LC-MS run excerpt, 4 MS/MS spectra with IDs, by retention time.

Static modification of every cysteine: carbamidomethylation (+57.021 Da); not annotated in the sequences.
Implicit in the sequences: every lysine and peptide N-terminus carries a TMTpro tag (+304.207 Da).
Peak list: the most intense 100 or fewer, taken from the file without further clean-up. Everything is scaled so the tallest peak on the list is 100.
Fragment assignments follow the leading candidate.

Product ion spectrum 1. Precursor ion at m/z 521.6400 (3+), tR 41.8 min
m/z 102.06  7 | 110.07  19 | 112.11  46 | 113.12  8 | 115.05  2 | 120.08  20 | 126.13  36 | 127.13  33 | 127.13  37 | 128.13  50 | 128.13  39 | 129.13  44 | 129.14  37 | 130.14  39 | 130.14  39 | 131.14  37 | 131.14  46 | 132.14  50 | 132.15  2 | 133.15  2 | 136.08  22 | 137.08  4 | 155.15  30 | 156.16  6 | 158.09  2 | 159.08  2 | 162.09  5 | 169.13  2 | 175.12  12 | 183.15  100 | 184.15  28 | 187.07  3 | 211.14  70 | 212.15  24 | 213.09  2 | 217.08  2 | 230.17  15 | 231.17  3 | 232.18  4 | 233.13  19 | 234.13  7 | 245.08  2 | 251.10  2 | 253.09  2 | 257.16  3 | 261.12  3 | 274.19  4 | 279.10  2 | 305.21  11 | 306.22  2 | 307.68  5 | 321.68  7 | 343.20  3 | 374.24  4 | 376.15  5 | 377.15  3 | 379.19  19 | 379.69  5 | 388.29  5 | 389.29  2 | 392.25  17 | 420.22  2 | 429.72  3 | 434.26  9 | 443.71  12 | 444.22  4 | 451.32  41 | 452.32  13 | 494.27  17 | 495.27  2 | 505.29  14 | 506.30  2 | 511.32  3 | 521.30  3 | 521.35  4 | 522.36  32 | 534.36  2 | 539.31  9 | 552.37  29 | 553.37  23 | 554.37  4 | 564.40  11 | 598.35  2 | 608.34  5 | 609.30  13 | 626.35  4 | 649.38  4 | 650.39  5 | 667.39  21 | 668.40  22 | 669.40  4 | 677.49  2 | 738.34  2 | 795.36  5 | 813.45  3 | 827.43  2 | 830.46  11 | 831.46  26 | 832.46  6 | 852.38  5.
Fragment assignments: 451.32 is y(1) | 564.40 is y(2) | 677.49 is y(3) | 434.26 is b(1) | 505.29 is b(2) | 321.68 is b(3)(2+) | 379.19 is b(4)(2+) | 443.71 is b(5)(2+) | 102.06 is E immonium | 110.07 is H immonium | 305.21 is intact tag | 126.13 is reporter | 127.13 is reporter | 127.13 is reporter | 128.13 is reporter | 128.13 is reporter | 129.13 is reporter | 129.14 is reporter | 130.14 is reporter | 130.14 is reporter | 131.14 is reporter | 131.14 is reporter | 132.14 is reporter | 132.15 is reporter | 133.15 is reporter | 306.22 is intact tag iso1 | 379.69 is b(4)(2+) iso1 | 444.22 is b(5)(2+) iso1 | 452.32 is y(1) iso1 | 506.30 is b(2) iso1
Proposed peptide: EAHDELLK (confident)
Molecular formula: C57[13C]14H117N13[15N]4O21
Intensity explained: 46%
Neutral mass: 1561.898 Da
Residues the ladder does not order: none
Likely interfering peptide: SFSSGGEDGYVR/3 at m/z 522.26, with 175.12 is y(1) | 274.19 is y(2) | 494.27 is y(4) | 539.31 is b(2) | 609.30 is y(5) | 626.35 is b(3) | 738.34 is y(6) | 795.36 is y(7) | 852.38 is y(8)

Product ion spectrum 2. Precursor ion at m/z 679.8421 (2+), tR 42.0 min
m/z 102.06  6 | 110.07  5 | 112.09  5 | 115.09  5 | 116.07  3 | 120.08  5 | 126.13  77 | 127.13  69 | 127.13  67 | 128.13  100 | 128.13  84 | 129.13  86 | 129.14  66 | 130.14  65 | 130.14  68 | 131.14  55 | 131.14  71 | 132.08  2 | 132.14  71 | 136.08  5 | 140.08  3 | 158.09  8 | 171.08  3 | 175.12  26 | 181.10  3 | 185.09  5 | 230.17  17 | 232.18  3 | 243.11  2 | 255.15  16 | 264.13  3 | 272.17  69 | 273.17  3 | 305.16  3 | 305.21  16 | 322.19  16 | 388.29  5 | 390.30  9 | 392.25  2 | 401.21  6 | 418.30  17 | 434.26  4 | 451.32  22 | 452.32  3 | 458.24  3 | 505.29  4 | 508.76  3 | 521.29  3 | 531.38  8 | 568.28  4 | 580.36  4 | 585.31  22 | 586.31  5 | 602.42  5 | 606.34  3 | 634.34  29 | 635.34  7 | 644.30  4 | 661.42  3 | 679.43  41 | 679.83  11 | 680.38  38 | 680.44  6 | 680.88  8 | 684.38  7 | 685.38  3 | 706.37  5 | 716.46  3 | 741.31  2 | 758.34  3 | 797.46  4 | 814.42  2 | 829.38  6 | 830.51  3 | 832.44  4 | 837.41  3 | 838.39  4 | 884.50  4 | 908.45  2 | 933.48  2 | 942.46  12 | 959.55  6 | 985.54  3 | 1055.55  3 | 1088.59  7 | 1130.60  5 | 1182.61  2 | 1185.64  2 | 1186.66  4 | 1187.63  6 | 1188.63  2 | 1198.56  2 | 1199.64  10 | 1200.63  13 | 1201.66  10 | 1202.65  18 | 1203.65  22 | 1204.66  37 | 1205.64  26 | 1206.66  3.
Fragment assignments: 175.12 is y(1) | 322.19 is y(2) | 838.39 is y(7) | 392.25 is b(1) | 521.29 is b(2) | 706.37 is b(4) | 837.41 is b(5) | 908.45 is b(6) | 158.09 is y(1)-NH3 | 305.16 is y(2)-NH3 | 102.06 is E immonium | 112.09 is R-NH3 immonium | 120.08 is F immonium | 305.21 is intact tag | 126.13 is reporter | 127.13 is reporter | 127.13 is reporter | 128.13 is reporter | 128.13 is reporter | 129.13 is reporter | 129.14 is reporter | 130.14 is reporter | 130.14 is reporter | 131.14 is reporter | 131.14 is reporter | 132.14 is reporter
Proposed peptide: SEQGMAEFR (fairly confident)
Molecular formula: C51[13C]7H92N14[15N]2O19S
Intensity explained: 60%
Neutral mass: 1357.670 Da
Residues the ladder does not order: Q3-G4
Likely interfering peptide: ILANGGEEPR/2 at m/z 680.38, with 272.17 is y(2) | 401.21 is y(3) | 531.38 is b(2) | 602.42 is b(3) | 644.30 is y(6) | 716.46 is b(4) | 758.34 is y(7) | 829.38 is y(8) | 830.51 is b(6) | 942.46 is y(9) | 959.55 is b(7) | 1088.59 is b(8) | 1185.64 is b(9)

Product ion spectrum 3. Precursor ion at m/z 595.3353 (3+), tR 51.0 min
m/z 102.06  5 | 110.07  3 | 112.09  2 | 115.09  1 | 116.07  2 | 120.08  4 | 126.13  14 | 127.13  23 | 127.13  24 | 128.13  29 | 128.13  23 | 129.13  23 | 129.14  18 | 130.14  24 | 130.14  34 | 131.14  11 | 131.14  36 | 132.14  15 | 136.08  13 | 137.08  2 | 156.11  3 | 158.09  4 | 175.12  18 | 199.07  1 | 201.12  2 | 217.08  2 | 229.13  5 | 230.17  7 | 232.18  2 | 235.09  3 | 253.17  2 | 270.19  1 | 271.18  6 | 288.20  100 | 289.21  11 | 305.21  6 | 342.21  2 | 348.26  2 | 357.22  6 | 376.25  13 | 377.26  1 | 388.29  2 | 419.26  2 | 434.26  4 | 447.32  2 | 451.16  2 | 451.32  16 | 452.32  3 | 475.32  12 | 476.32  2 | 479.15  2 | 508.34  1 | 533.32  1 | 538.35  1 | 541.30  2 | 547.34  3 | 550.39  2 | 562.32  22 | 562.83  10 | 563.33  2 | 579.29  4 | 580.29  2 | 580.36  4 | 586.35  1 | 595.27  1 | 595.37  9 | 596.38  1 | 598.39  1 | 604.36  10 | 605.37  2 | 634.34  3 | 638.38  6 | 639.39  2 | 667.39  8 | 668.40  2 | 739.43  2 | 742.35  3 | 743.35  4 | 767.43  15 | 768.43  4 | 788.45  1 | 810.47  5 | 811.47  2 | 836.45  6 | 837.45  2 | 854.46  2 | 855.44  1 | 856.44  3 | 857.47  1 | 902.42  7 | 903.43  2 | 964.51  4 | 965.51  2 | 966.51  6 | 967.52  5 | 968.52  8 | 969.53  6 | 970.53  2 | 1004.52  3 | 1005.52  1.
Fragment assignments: 451.32 is y(1) | 580.36 is y(2) | 667.39 is y(3) | 434.26 is b(1) | 547.34 is b(2) | 604.36 is b(3) | 788.45 is b(5) | 1004.52 is b(7) | 586.35 is b(3)-H2O | 857.47 is b(6)-H2O | 102.06 is E immonium | 305.21 is intact tag | 126.13 is reporter | 127.13 is reporter | 127.13 is reporter | 128.13 is reporter | 128.13 is reporter | 129.13 is reporter | 129.14 is reporter | 130.14 is reporter | 130.14 is reporter | 131.14 is reporter | 131.14 is reporter | 132.14 is reporter | 452.32 is y(1) iso1 | 605.37 is b(3) iso1 | 668.40 is y(3) iso1 | 1005.52 is b(7) iso1
Proposed peptide: ELGPSSEISEK (fairly confident)
Molecular formula: C65[13C]14H132N14[15N]4O27
Intensity explained: 46%
Neutral mass: 1782.984 Da
Residues the ladder does not order: P4-S5, S6-E7

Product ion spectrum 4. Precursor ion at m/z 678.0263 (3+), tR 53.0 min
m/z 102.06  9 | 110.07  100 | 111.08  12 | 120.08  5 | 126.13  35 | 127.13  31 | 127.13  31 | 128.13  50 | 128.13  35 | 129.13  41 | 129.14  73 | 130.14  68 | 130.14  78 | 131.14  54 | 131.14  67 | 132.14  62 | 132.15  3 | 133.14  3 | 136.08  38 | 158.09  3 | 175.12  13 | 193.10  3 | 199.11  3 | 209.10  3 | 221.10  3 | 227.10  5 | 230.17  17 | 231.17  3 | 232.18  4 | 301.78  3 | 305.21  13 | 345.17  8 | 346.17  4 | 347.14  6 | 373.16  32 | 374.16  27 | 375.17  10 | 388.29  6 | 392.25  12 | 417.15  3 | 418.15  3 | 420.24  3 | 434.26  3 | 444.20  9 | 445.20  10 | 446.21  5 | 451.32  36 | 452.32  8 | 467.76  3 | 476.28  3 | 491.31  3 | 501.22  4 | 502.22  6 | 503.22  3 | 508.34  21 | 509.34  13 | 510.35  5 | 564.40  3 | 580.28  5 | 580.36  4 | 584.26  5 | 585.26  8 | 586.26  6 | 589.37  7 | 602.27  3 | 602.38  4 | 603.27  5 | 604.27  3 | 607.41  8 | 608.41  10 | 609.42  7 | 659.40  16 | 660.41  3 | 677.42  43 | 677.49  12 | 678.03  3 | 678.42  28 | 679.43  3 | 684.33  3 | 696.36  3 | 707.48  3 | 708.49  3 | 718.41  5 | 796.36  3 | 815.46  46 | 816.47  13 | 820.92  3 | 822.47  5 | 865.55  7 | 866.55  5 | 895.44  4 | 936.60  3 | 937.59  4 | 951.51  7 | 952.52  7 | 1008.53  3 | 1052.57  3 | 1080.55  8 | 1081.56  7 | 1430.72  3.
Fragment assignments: 175.12 is y(1) | 476.28 is y(4) | 589.37 is y(5) | 718.41 is y(6) | 815.46 is y(7) | 952.52 is y(8) | 820.92 is y(14)(2+) | 392.25 is b(1) | 602.38 is b(3) | 659.40 is b(4) | 822.47 is b(5) | 951.51 is b(6) | 1080.55 is b(7) | 158.09 is y(1)-NH3 | 467.76 is y(8)-H2O(2+) | 678.03 is parent(3+) | 199.11 is int. PE-CO | 227.10 is int. PE | 102.06 is E immonium | 110.07 is H immonium | 136.08 is Y immonium | 305.21 is intact tag | 126.13 is reporter | 127.13 is reporter | 127.13 is reporter | 128.13 is reporter | 128.13 is reporter | 129.13 is reporter | 129.14 is reporter | 130.14 is reporter | 130.14 is reporter | 131.14 is reporter | 131.14 is reporter | 132.14 is reporter | 132.15 is reporter | 133.14 is reporter | 111.08 is H immonium iso1 | 660.41 is b(4) iso1 | 816.47 is y(7) iso1 | 1081.56 is b(7) iso1
Proposed peptide: SPLGYEEHPEITVTR (confident)
Molecular formula: C84[13C]7H143N21[15N]2O29
Intensity explained: 68%
Neutral mass: 2031.057 Da
Residues the ladder does not order: P2-L3, T12-T14

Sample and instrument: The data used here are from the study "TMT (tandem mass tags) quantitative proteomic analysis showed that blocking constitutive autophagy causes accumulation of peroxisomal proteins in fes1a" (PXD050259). The specimen is from Arabidopsis thaliana. Conditions of this sample: material: seedlings; medium: MS solid medium. Proteins were cut into peptides with trypsin. The instrument in this experiment was Q Exactive HF; ions were fragmented by HCD.